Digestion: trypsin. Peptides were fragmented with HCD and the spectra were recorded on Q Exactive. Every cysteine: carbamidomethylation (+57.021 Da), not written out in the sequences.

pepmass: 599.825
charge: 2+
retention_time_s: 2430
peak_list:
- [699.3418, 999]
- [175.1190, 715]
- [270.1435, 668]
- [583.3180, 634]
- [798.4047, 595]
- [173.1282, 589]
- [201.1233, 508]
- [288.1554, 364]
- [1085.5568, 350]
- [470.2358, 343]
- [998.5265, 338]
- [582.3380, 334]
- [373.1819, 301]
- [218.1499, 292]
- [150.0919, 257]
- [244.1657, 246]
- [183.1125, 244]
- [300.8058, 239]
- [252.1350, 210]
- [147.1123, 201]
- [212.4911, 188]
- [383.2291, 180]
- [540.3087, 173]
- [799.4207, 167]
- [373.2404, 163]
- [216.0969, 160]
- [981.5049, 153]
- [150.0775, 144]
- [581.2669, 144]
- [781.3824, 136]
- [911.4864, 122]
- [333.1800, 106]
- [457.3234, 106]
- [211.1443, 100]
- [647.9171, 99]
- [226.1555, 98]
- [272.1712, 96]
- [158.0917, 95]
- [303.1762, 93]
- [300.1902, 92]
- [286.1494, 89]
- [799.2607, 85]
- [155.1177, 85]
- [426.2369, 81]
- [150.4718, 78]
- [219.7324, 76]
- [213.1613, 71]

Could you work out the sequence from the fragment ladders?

Neutral precursor mass: 1197.635 Da, from m/z 599.825 at charge 2+.

y ions: C-terminus first, starting mass water plus a proton (19.018):
y1 147.1123: +128.0945 = K
y2 218.1499: +71.0376 = A
y3 333.1800: +115.0301 = D
y4 470.2358: +137.0558 = H
y6 699.3418: +229.1060 = a gap consistent with Q + T
y7 798.4047: +99.0629 = V
y8 911.4864: +113.0817 = L/I
y9 998.5265: +87.0401 = S
y10 1085.5568: +87.0303 = S
Mass difference, last y ion to MH+: 113.09 = L/I

The b-ion series, read from the N-terminus, with a start of 1.007 (one proton):
b2 201.1233: +200.1160 = a gap consistent with L/I + S, or T + V
b3 288.1554: +87.0321 = S
b 981.5049: +693.3495 = an unread stretch
Subtract the last b ion from the whole peptide (MH+, less water): 199.13 = a gap consistent with A + K

The steps fix LSSLV{229.1060}HDAK, where a mass stands for residues that they leave open. L is written for L/I.

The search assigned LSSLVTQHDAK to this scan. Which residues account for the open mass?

TQ weighs 229.106, for the gap of 229.1060.
The whole peptide comes to 1197.635 Da, against 1197.635 measured.

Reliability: 0.99
Peaks accounted for: 147.1123 y1, 218.1499 y2, 333.1800 y3, 470.2358 y4, 699.3418 y6, 798.4047 y7, 911.4864 y8, 998.5265 y9, 1085.5568 y10, 201.1233 b2, 288.1554 b3, 981.5049 b9, 581.2669 y5-NH3, 781.3824 y7-NH3, 183.1125 b2-H2O, 270.1435 b3-H2O, 383.2291 b4-H2O, 173.1282 a2, 213.1613 internal-LV, 300.1902 internal-SLV